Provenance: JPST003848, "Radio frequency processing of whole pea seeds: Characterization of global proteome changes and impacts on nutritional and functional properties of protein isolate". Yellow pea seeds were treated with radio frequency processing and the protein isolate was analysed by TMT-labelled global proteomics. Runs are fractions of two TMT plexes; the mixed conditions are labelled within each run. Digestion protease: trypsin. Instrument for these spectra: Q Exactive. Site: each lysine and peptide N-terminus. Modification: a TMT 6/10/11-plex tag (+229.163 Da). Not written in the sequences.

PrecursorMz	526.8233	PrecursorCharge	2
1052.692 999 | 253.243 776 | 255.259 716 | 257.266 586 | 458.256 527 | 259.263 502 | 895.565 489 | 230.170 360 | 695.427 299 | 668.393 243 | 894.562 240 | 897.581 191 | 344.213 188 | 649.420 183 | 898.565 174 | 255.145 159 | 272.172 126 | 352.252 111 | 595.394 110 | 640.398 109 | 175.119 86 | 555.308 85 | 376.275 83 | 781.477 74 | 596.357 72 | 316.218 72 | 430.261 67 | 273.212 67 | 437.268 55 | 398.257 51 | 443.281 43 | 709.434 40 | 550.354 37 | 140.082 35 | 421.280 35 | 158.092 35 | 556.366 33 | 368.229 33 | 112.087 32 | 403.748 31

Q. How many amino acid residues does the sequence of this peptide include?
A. The peptide is 7 residues long.

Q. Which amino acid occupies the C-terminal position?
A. Arginine [R].

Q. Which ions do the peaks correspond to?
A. 175.119 -> y1 +R, 272.172 -> y2 +P, 595.394 -> y5 +PLL, 709.434 -> y6 +N, 344.213 -> b1 +N, 458.256 -> b2 +N, 555.308 -> b3 +P, 668.393 -> b4 +L, 781.477 -> b5 +L, 158.092 -> y1-NH3, 255.145 -> y2-NH3, 368.229 -> y3-NH3, 316.218 -> a1, 430.261 -> a2, 640.398 -> a4, 421.280 -> int PLLP, 112.087 -> R-NH3 immonium, 230.170 -> tag ion

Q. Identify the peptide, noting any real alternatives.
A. NNPLLPR
Chance of being right: 0.99

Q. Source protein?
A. DUF3700 domain-containing protein (KIW84_063299, A0A9D5A732, Pisum sativum), residues 61 to 67.

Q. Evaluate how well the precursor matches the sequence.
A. -2.0 ppm, based on a calculated m/z of 526.8243.

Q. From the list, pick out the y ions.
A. y1, y2, y5 and y6.

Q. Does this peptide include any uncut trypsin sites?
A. Count: 0.